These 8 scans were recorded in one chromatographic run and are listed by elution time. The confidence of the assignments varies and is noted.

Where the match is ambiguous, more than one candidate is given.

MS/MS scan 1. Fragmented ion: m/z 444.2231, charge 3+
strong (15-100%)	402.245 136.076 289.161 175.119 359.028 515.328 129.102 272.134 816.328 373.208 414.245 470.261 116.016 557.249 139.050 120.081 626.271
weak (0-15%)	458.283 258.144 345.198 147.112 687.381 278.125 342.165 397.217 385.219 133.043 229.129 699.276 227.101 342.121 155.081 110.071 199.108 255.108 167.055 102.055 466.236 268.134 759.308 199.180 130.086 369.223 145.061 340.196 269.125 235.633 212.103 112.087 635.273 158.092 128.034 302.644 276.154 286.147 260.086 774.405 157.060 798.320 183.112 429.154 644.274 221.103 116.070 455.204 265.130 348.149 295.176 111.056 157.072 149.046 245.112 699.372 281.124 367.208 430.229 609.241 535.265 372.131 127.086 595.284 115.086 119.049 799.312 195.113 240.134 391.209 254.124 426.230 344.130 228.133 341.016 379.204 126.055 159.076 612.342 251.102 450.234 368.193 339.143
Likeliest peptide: KGPGGC[Carbamidomethyl]SD[Carbamidomethyl]LLNR
ID confidence: very likely, 90%
Theoretical neutral mass: 1329.6459 Da
Cleavages seen: 8 of 11
What each peak is: y(1) at 175.119 | y(2) at 289.161 | y(3) at 402.245 | y(4) at 515.328 | y(5) at 687.381 | y(6) at 774.405 | b(4) at 340.196 | b(5) at 397.217 | b(6) at 557.249 | b(7) at 644.274 | b(8) at 816.328 | y(1)-NH3 at 158.092 | y(2)-NH3 at 272.134 | y(3)-NH3 at 385.219 | b(5)-H2O at 379.204 | b(7)-H2O at 626.271 | b(8)-H2O at 798.320 | a(5) at 369.223 | int. GPG at 212.103 | int. GPGG at 269.125 | int. PGGC[Carbamidomethyl] at 372.131 | immonium R-NH3 at 112.087 | immonium C(cam) at 133.043

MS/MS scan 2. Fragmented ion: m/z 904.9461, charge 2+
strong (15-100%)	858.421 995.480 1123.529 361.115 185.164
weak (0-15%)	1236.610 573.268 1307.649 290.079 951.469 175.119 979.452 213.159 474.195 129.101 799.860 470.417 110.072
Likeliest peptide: VLC[Carbamidomethyl]EALQHPGC[Propionamide]NIQR
ID confidence: likely, 70%
What each peak is: y(1) at 175.119 | y(7) at 858.421 | y(8) at 995.480 | y(9) at 1123.529 | y(10) at 1236.610 | y(11) at 1307.649 | b(2) at 213.159 | b(5) at 573.268 | b(8) at 951.469 | a(2) at 185.164 | int. C[Carbamidomethyl]E at 290.079 | int. C[Carbamidomethyl]EA at 361.115 | immonium H at 110.072

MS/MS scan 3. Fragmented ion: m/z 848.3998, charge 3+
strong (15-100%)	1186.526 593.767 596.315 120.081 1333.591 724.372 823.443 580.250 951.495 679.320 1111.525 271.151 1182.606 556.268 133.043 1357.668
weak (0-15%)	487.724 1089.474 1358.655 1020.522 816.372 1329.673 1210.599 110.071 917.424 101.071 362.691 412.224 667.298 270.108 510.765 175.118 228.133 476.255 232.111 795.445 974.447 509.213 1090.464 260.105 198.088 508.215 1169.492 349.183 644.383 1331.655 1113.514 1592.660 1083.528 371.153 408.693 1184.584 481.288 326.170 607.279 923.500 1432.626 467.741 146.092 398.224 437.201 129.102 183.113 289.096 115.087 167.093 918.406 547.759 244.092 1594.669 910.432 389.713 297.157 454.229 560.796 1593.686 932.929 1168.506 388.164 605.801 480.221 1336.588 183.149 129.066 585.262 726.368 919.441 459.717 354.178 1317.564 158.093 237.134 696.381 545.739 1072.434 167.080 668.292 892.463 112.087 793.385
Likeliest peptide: GGRPLDQVQC[Carbamidomethyl]VFPD[Carbamidomethyl]THVAC[Carbamidomethyl]SSR
ID confidence: likely, 70%
What each peak is: y(1) at 175.118 | y(3) at 349.183 | y(4) at 509.213 | y(5) at 580.250 | y(6) at 679.320 | y(7) at 816.372 | y(7)++ at 408.693 | y(8) at 917.424 | y(9) at 1089.474 | y(10) at 1186.526 | y(10)++ at 593.767 | y(11) at 1333.591 | y(11)++ at 667.298 | y(16)++ at 974.447 | b(3) at 271.151 | b(5) at 481.288 | b(6) at 596.315 | b(7) at 724.372 | b(7)++ at 362.691 | b(8) at 823.443 | b(8)++ at 412.224 | b(9) at 951.495 | b(9)++ at 476.255 | b(10) at 1111.525 | b(10)++ at 556.268 | b(11) at 1210.599 | b(11)++ at 605.801 | b(12) at 1357.668 | y(1)-NH3 at 158.093 | y(10)-H2O at 1168.506 | y(10)-NH3 at 1169.492 | b(7)-NH3++ at 354.178 | b(9)-NH3++ at 467.741 | b(10)-NH3++ at 547.759 | a(7) at 696.381 | a(8) at 795.445 | a(9) at 923.500 | a(10) at 1083.528 | a(11) at 1182.606 | a(12) at 1329.673 | int. QV at 228.133 | int. C[Carbamidomethyl]V-CO at 232.111 | int. HV at 237.134 | int. DQ at 244.092 | int. C[Carbamidomethyl]V at 260.105 | int. PD[Carbamidomethyl] at 270.108 | int. QC[Carbamidomethyl] at 289.096 | int. PLD at 326.170 | int. VQC[Carbamidomethyl] at 388.164 | int. PLDQ at 454.229 | int. PD[Carbamidomethyl]TH at 508.215 | int. PD[Carbamidomethyl]THV at 607.279 | immonium Q at 101.071 | immonium H at 110.071 | immonium R-NH3 at 112.087 | immonium F at 120.081 | immonium C(cam) at 133.043

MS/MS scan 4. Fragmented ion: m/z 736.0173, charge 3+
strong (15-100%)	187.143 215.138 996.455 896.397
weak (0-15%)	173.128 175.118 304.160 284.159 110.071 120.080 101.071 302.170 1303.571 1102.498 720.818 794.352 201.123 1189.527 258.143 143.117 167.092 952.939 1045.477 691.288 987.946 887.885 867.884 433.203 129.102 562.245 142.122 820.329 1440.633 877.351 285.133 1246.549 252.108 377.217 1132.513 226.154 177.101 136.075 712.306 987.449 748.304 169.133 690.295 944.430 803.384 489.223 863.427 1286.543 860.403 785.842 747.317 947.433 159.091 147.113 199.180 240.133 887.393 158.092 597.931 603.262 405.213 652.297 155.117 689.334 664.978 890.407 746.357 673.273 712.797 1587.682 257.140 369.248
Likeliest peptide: TLSLGFFHNSPK[Carbamidomethyl]EEEEER
ID confidence: toss-up, 50%
Other candidates: TLSLGFFHNSPKE[Carbamidomethyl]EEEER [long shot, 20%]
These differ only in where the modification sits.
What each peak is (first sequence): y(1) at 175.118 | y(2) at 304.160 | y(3) at 433.203 | y(4) at 562.245 | y(5) at 691.288 | y(6) at 820.329 | y(8) at 1102.498 | y(9) at 1189.527 | y(10) at 1303.571 | y(11) at 1440.633 | y(11)++ at 720.818 | y(12)++ at 794.352 | y(13)++ at 867.884 | y(14)++ at 896.397 | y(15)++ at 952.939 | y(16)++ at 996.455 | b(2) at 215.138 | b(3) at 302.170 | y(1)-NH3 at 158.092 | y(5)-H2O at 673.273 | y(10)-NH3 at 1286.543 | y(11)-NH3++ at 712.306 | y(12)-NH3++ at 785.842 | y(14)-H2O++ at 887.393 | y(14)-NH3++ at 887.885 | y(15)-NH3++ at 944.430 | y(16)-NH3++ at 987.946 | b(3)-H2O at 284.159 | a(2) at 187.143 | int. LS-CO at 173.128 | int. LS at 201.123 | int. SLG-H2O at 240.133 | int. HN at 252.108 | int. FH-CO at 257.140 | int. SLG at 258.143 | int. FH at 285.133 | int. SLGF at 405.213 | int. GFFH at 489.223 | immonium H at 110.071 | immonium F at 120.080

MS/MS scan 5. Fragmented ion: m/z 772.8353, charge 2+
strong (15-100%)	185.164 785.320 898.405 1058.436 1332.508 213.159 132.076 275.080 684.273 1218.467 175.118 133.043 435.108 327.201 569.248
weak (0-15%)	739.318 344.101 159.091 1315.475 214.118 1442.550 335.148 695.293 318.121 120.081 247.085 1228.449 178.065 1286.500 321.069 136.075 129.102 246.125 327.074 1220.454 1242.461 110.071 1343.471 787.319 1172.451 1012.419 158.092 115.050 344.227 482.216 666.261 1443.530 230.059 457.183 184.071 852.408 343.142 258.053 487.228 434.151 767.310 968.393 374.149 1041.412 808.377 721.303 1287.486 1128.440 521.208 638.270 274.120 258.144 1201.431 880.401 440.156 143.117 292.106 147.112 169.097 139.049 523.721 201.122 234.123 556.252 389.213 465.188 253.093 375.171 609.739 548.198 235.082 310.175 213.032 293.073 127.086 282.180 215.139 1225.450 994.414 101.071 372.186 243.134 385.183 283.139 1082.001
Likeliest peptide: LVNC[Carbamidomethyl]C[Carbamidomethyl]LTS[Formyl]SFC[Carbamidomethyl]R
ID confidence: very likely, 90%
Theoretical neutral mass: 1543.6582 Da
Cleavages seen: 10 of 11
What each peak is: y(1) at 175.118 | y(2) at 335.148 | y(3) at 482.216 | y(4) at 569.248 | y(5) at 684.273 | y(6) at 785.320 | y(7) at 898.405 | y(8) at 1058.436 | y(9) at 1218.467 | y(9)++ at 609.739 | y(10) at 1332.508 | b(2) at 213.159 | b(3) at 327.201 | b(4) at 487.228 | y(1)-NH3 at 158.092 | y(2)-NH3 at 318.121 | y(3)-NH3 at 465.188 | y(5)-H2O at 666.261 | y(6)-H2O at 767.310 | y(7)-H2O at 880.401 | y(8)-NH3 at 1041.412 | y(8)-NH3++ at 521.208 | y(9)-NH3 at 1201.431 | y(10)-NH3 at 1315.475 | b(3)-NH3 at 310.175 | a(2) at 185.164 | int. VN at 214.118 | int. LT at 215.139 | int. C[Carbamidomethyl]L-CO at 246.125 | int. NC[Carbamidomethyl]-CO at 247.085 | int. C[Carbamidomethyl]L at 274.120 | int. NC[Carbamidomethyl] at 275.080 | int. C[Carbamidomethyl]C[Carbamidomethyl]-CO at 293.073 | int. C[Carbamidomethyl]C[Carbamidomethyl] at 321.069 | int. VNC[Carbamidomethyl] at 374.149 | int. C[Carbamidomethyl]LT at 375.171 | int. C[Carbamidomethyl]C[Carbamidomethyl]L at 434.151 | int. NC[Carbamidomethyl]C[Carbamidomethyl] at 435.108 | immonium F at 120.081 | immonium C(cam) at 133.043

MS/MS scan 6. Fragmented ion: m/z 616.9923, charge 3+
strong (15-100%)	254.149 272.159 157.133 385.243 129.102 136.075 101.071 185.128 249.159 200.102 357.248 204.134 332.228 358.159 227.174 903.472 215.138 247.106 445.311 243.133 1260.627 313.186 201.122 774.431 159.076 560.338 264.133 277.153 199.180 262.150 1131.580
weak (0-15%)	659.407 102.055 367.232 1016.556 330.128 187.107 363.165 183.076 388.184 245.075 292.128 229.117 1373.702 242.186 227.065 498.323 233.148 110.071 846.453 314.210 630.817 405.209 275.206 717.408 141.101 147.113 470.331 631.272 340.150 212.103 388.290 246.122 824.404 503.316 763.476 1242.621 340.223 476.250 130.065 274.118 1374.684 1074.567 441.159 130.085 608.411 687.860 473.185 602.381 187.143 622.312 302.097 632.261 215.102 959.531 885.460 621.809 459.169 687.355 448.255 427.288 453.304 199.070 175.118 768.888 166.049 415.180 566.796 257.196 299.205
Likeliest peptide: LAQYLEDLEDVDLK[Carbamidomethyl]K
ID confidence: toss-up, 50%
Other candidates: LAQYLEDLEDVD[Carbamidomethyl]LKK [long shot, 15%]
These differ only in where the modification sits.
What each peak is (first sequence): y(1) at 147.113 | y(2) at 332.228 | y(3) at 445.311 | y(4) at 560.338 | y(5) at 659.407 | y(6) at 774.431 | y(7) at 903.472 | y(8) at 1016.556 | y(9) at 1131.580 | y(10) at 1260.627 | y(10)++ at 630.817 | y(11) at 1373.702 | y(11)++ at 687.355 | y(12)++ at 768.888 | b(2) at 185.128 | b(3) at 313.186 | b(4) at 476.250 | y(1)-H2O at 129.102 | y(1)-NH3 at 130.085 | y(4)-NH3++ at 272.159 | y(7)-H2O at 885.460 | y(10)-H2O at 1242.621 | y(10)-H2O++ at 621.809 | y(13)-NH3++ at 824.404 | a(2) at 157.133 | a(4) at 448.255 | int. DVD at 330.128 | int. LED-H2O at 340.150 | int. LED at 358.159 | int. AQY at 363.165 | int. QYL at 405.209 | int. EDVD at 459.169 | int. DLED at 473.185 | immonium Q at 101.071 | immonium E at 102.055 | immonium Y at 136.075 | y(10)-H2O++ 13C at 622.312 | y(11)++ 13C at 687.860

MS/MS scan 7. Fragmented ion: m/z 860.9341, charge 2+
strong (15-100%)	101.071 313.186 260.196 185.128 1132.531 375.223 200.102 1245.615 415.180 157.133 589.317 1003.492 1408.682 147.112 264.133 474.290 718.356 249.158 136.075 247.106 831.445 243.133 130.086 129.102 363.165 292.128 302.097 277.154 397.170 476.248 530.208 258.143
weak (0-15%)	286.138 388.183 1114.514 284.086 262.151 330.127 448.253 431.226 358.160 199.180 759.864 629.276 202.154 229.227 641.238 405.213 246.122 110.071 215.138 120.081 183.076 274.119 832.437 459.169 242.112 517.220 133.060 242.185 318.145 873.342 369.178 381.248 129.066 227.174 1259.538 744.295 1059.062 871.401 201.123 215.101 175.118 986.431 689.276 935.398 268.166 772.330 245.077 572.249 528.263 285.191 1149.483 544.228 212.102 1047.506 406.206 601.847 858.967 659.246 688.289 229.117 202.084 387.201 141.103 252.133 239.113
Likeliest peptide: LAQYLED[Carbamidomethyl]LEDVDLK
ID confidence: likely, 75%
What each peak is: y(1) at 147.112 | y(2) at 260.196 | y(3) at 375.223 | y(4) at 474.290 | y(5) at 589.317 | y(6) at 718.356 | y(7) at 831.445 | y(10) at 1245.615 | y(11) at 1408.682 | b(2) at 185.128 | b(3) at 313.186 | b(4) at 476.248 | y(1)-H2O at 129.102 | y(1)-NH3 at 130.086 | y(2)-H2O at 242.185 | y(9)-H2O at 1114.514 | y(12)-H2O++ at 759.864 | a(2) at 157.133 | a(3) at 285.191 | a(4) at 448.253 | int. AQ at 200.102 | int. DL-CO at 201.123 | int. DV at 215.101 | int. LE-CO at 215.138 | int. DL at 229.117 | int. LE at 243.133 | int. ED at 245.077 | int. YL-CO at 249.158 | int. D[Carbamidomethyl]L-CO at 258.143 | int. QY-CO at 264.133 | int. YL at 277.154 | int. ED[Carbamidomethyl]-H2O at 284.086 | int. D[Carbamidomethyl]L at 286.138 | int. QY at 292.128 | int. ED[Carbamidomethyl] at 302.097 | int. DVD at 330.127 | int. LED at 358.160 | int. AQY at 363.165 | int. LED[Carbamidomethyl]-H2O at 397.170 | int. QYL at 405.213 | int. LED[Carbamidomethyl] at 415.180 | int. EDVD at 459.169 | int. LED[Carbamidomethyl]L at 528.263 | int. D[Carbamidomethyl]LED at 530.208 | immonium Q at 101.071 | immonium Y at 136.075

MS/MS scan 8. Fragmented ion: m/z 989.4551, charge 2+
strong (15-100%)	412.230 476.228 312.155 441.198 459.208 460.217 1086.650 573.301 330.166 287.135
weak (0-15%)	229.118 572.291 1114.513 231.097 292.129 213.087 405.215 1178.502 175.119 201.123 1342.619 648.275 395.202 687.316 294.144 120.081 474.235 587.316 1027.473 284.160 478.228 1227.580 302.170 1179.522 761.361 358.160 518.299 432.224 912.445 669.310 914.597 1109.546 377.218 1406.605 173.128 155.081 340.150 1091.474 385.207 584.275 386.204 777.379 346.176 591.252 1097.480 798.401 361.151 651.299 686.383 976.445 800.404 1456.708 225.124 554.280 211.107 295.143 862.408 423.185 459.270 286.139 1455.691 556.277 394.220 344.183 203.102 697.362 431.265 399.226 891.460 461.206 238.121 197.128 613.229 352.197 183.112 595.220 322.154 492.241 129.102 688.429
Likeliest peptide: [Formyl]-SLTELDLSDNTLGDPGM[Oxidation]R
ID confidence: very likely, 85%
Theoretical neutral mass: 1976.8997 Da
Cleavages seen: 15 of 17
What each peak is: y(1) at 175.119 | y(2) at 322.154 | y(4) at 476.228 | y(5) at 591.252 | y(6) at 648.275 | y(7) at 761.361 | y(8) at 862.408 | y(9) at 976.445 | y(10) at 1091.474 | y(11) at 1178.502 | b(2) at 229.118 | b(3) at 330.166 | b(4) at 459.208 | b(5) at 572.291 | b(6) at 687.316 | b(7) at 800.404 | y(4)-CH4SO at 412.230 | y(6)-CH4SO at 584.275 | y(7)-CH4SO at 697.362 | y(9)-CH4SO at 912.445 | y(10)-CH4SO at 1027.473 | y(11)-CH4SO at 1114.513 | y(13)-CH4SO at 1342.619 | b(2)-H2O at 211.107 | b(3)-H2O at 312.155 | b(4)-H2O at 441.198 | b(5)-H2O at 554.280 | b(6)-H2O at 669.310 | a(2) at 201.123 | a(3) at 302.170 | int. PG at 155.081 | int. TE-CO at 203.102 | int. DP at 213.087 | int. TE at 231.097 | int. LGD at 286.139 | int. ELD-H2O at 340.150 | int. LTE at 344.183 | int. ELD at 358.160 | int. NTLG at 386.204

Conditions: The sample was prepared from Mus musculus. The sample was digested using trypsin. Instrument used: Q Exactive HF. Fragmentation used: HCD.